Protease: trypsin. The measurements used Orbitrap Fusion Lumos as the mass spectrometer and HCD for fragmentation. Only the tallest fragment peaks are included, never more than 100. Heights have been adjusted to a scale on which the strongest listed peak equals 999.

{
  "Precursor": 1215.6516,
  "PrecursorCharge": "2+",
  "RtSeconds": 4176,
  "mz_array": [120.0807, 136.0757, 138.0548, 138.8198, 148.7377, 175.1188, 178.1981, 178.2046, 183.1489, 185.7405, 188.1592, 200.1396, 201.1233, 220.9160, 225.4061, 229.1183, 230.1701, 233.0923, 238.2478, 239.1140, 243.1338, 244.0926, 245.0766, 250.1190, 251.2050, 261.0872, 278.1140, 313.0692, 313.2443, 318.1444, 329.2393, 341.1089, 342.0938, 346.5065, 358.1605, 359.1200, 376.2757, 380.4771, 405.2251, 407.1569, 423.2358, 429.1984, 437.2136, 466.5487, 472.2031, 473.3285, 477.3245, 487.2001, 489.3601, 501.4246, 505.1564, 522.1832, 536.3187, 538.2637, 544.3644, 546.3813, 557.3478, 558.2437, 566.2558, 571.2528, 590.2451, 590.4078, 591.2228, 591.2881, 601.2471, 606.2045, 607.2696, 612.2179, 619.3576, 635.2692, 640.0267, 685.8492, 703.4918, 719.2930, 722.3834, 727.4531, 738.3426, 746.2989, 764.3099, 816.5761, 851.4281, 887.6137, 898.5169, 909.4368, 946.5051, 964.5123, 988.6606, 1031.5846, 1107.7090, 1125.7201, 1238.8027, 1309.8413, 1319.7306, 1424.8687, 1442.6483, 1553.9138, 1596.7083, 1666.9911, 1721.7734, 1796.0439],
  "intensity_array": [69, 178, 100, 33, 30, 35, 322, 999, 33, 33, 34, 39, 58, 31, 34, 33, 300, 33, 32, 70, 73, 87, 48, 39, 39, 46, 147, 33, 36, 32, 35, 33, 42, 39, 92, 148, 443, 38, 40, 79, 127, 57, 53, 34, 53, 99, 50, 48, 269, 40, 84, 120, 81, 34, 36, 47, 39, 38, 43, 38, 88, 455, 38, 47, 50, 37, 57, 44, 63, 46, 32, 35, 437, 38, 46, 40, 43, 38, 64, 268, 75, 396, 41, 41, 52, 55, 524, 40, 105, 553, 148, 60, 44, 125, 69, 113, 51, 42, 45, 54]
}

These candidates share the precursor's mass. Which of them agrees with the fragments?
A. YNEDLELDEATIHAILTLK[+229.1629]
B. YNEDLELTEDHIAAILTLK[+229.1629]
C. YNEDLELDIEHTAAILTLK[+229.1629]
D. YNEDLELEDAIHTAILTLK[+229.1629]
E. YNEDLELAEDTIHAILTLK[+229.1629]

Final answer: D, YNEDLELEDAIHTAILTLK[+229.1629].

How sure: 0.99
Explained peaks: 376.2757 = y1; 489.3601 = y2; 590.4078 = y3; 703.4918 = y4; 816.5761 = y5; 887.6137 = y6; 988.6606 = y7; 1125.7201 = y8; 1238.8027 = y9; 1309.8413 = y10; 1424.8687 = y11; 1553.9138 = y12; 1666.9911 = y13; 1796.0439 = y14; 898.5169 = y14 2+; 278.1140 = b2; 407.1569 = b3; 522.1832 = b4; 635.2692 = b5; 764.3099 = b6; 1442.6483 = b12; 1107.7090 = y8-H2O; 261.0872 = b2-NH3; 505.1564 = b4-NH3; 746.2989 = b6-H2O; 1596.7083 = b14-H2O; 250.1190 = a2; 607.2696 = a5; 201.1233 = int. DL-CO; 229.1183 = int. DL; 239.1140 = int. HT; 243.1338 = int. LE; 244.0926 = int. NE; 245.0766 = int. ED; 341.1089 = int. NED-H2O; 358.1605 = int. EDL; 359.1200 = int. NED; 423.2358 = int. AIHT; 429.1984 = int. LEDA; 437.2136 = int. DAIH; 472.2031 = int. NEDL; 487.2001 = int. EDLE; 136.0757 = Imm-Y; 230.1701 = whole tag